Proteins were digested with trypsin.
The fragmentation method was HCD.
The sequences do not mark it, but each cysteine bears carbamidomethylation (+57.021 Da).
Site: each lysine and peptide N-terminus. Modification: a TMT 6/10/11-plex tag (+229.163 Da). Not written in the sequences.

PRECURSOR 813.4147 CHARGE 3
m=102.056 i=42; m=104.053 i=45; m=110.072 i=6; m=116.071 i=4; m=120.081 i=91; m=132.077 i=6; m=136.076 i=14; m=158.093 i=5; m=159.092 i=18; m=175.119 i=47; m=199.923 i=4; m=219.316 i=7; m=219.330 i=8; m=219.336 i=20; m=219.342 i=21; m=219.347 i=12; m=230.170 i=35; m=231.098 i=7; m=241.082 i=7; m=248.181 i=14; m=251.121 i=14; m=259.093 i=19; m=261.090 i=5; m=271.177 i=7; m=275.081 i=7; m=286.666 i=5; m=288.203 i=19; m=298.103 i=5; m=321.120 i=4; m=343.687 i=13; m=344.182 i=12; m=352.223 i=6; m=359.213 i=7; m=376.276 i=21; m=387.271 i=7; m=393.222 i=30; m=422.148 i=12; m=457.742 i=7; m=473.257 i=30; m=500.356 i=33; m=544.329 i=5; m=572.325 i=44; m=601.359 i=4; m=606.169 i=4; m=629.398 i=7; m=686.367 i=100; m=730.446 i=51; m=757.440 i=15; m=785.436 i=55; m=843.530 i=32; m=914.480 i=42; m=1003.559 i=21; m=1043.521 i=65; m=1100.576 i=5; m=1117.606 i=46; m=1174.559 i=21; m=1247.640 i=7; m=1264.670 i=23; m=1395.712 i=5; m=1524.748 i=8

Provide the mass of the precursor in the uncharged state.
2437.222 Da, which is the difference m/z − 1.00728 multiplied by 3.

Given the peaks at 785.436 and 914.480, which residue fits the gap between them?
A residue mass of 129.043, that of glutamate (E), matches the observed gap of 129.044.

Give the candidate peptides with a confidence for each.
ENVNVEEMFNCITELVLR (confidence 99%)

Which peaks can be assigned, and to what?
686.367 -> b4; 120.081 -> imm(F); 1043.521 -> b7; 785.436 -> b5; 730.446 -> y6; 175.119 -> y1; 1117.606 -> y9; 104.053 -> imm(M); 572.325 -> b3; 102.056 -> imm(E); 914.480 -> b6; 230.170 -> intact tag; 500.356 -> y4; 843.530 -> y7; 473.257 -> b2; 1264.670 -> y10; 1003.559 -> y8; 1174.559 -> b8; 259.093 -> internal EE; 288.203 -> y2; 757.440 -> a5; 344.182 -> internal ITE; 422.148 -> internal FNC; 1524.748 -> y12; 231.098 -> internal TE; 359.213 -> b1; 271.177 -> y2-17; 1247.640 -> y10-17; 241.082 -> internal EE-18; 275.081 -> internal NC; 629.398 -> y5; 387.271 -> y3; 1395.712 -> y11; 1100.576 -> y9-17; 158.093 -> y1-17; 544.329 -> a3; 261.090 -> internal EM

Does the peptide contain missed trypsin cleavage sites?
None were missed.

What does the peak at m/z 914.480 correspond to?
m/z: 914.480 | Ion: b6 | Description: the first 6 residues (ENVNVE), charge 1+

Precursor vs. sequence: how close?
With a calculated m/z of 813.4134, the error comes to +1.6 ppm.